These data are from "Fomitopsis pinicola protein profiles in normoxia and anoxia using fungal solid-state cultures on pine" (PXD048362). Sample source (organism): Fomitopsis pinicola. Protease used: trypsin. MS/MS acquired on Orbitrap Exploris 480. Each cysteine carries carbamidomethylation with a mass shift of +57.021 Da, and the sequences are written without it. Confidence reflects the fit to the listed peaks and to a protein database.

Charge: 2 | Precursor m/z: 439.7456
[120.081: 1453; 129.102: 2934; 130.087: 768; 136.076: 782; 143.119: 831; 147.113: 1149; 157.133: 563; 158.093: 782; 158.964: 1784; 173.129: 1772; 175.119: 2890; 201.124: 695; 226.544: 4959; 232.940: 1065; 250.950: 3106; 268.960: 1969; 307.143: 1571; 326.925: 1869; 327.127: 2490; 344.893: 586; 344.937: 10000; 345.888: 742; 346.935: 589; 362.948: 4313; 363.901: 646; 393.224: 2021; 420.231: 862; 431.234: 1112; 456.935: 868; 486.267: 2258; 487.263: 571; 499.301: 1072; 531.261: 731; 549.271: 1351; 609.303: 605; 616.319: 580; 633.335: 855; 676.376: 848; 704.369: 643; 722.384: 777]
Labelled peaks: 175.12 [y1], 393.22 [y3], 609.30 [y5], 722.38 [y6], 486.27 [b4], 633.34 [b5], 704.37 [b6], 158.09 [y1-NH3], 676.38 [a6], 431.23 [parent-NH3++], 120.08 [immonium F]
Interpretation: RITDFAR
Chance of being right: 95%
Theoretical neutral mass: 877.4770 Da; Precursor mass error: -0.4 ppm; Precursor neutral mass: 877.477 Da; Order not shown by the fragments: T3-D4